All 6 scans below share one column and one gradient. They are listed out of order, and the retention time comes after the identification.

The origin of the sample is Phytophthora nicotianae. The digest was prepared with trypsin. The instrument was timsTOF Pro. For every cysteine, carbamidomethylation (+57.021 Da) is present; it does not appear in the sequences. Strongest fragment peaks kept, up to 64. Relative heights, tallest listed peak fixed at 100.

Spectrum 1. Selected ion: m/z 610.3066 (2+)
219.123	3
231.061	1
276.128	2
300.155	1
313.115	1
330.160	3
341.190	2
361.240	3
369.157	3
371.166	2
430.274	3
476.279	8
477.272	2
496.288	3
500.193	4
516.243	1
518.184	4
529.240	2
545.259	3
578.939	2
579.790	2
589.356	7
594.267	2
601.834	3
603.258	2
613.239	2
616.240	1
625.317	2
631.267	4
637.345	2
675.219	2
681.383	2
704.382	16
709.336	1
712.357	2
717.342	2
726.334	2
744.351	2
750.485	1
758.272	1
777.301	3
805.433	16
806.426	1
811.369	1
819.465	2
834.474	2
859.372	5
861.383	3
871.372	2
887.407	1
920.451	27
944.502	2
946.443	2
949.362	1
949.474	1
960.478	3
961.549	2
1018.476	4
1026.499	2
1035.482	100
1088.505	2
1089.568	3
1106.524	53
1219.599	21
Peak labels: int DD (231.061) | b3 (300.155) | y3 (361.240) | y4 (476.279) | y10-NH3++ (545.259) | y5 (589.356) | b6-H2O (613.239) | b6 (631.267) | y6 (704.382) | b7-H2O (726.334) | b7 (744.351) | y7 (805.433) | b8 (859.372) | y8 (920.451) | y9-NH3 (1018.476) | y9 (1035.482) | y10-H2O (1088.505) | y10 (1106.524) | precursor (1219.599)
Sequences that fit: {"IADDTDIN(deam)TLK": "99%"}
tR = 20.1 min

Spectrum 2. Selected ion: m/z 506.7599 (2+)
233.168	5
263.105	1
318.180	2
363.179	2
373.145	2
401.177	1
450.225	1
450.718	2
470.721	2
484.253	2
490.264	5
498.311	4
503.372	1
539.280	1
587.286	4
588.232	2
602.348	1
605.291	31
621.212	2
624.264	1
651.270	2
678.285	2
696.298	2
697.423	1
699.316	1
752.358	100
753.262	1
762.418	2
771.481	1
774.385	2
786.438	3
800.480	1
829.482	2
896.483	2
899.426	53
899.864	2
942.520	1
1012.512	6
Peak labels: a2 (233.168) | int FD (263.105) | y4 (318.180) | y9++ (450.225) | y6 (490.264) | y7-H2O (587.286) | y7 (605.291) | b7 (752.358) | y9 (899.426) | precursor (1012.512)
Sequences that fit: {"IFFDATGGGK": "99%"}
tR = 23.4 min

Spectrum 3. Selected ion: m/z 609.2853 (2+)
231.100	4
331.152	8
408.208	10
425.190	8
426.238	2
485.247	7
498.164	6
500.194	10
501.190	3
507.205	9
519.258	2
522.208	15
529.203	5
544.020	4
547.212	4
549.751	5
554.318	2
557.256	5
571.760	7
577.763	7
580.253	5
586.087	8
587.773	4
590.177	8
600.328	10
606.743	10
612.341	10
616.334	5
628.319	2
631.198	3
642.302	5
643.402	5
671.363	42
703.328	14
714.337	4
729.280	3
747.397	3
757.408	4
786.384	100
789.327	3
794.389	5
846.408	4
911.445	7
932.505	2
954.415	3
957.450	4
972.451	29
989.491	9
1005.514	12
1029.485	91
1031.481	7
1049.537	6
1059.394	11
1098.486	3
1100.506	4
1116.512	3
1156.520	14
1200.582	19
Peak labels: y3 (485.247) | b5-H2O (529.203) | b5 (547.212) | y9-H2O++ (549.751) | y5 (671.363) | y6 (786.384) | y7 (972.451) | y8 (1029.485) | y9-H2O (1098.486) | y9 (1116.512)
Sequences that fit: {"TSGWDSVYFR": "99%"}
tR = 28.8 min

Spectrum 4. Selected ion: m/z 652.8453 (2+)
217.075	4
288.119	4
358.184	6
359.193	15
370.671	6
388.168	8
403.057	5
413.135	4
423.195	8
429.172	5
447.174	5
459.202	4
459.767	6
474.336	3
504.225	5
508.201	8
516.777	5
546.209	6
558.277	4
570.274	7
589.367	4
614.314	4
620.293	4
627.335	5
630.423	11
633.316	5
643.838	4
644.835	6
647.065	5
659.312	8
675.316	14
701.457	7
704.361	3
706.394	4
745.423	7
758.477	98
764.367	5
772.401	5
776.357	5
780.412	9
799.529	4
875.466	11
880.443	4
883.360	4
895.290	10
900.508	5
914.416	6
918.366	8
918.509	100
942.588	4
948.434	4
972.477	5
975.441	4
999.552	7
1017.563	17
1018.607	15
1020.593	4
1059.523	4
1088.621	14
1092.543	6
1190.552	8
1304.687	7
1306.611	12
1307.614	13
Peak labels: b3 (288.119) | int AVCG (388.168) | y4 (474.336) | y6 (630.423) | precursor-H2O++ (643.838) | y7 (701.457) | y8 (758.477) | y9-H2O (900.508) | b10-H2O (914.416) | y9 (918.509) | y10-H2O (999.552) | y10 (1017.563) | y11 (1088.621) | precursor (1304.687)
Sequences that fit: {"TDAVCGAVGTLLK": "99%"}
tR = 29.6 min

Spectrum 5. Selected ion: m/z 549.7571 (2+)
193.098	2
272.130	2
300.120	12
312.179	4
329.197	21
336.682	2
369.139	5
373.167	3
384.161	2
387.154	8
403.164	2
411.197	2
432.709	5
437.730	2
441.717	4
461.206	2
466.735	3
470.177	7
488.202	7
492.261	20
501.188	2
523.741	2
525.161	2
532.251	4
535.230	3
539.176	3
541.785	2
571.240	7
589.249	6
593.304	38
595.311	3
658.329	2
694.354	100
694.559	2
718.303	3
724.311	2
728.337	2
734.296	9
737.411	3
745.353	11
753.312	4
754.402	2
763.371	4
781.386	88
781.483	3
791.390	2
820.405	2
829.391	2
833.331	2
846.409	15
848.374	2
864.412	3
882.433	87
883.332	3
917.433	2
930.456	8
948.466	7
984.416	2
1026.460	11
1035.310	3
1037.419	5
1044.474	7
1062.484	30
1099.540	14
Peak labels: b3-H2O (300.120) | y3 (329.197) | b4-H2O (387.154) | y8-H2O++ (432.709) | y8++ (441.717) | b5-H2O (488.202) | y4 (492.261) | b6-H2O (589.249) | y5 (593.304) | y6 (694.354) | y7-H2O (763.371) | y7 (781.386) | y8-H2O (864.412) | y8 (882.433)
Sequences that fit: {"DTTSTTYPGR": "99%"}
tR = 8.5 min

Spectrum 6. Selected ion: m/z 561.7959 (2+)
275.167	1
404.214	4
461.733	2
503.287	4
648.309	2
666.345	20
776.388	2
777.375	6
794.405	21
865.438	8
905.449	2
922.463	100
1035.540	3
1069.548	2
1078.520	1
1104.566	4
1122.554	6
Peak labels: y3 (275.167) | y4 (404.214) | y9++ (461.733) | y5 (503.287) | y6 (666.345) | y7-H2O (776.388) | y7-NH3 (777.375) | y7 (794.405) | y8 (865.438) | b9 (905.449) | y9 (922.463) | y10 (1035.540)
Sequences that fit: {"SIGAQYVEGAK": "99%"}
tR = 14.2 min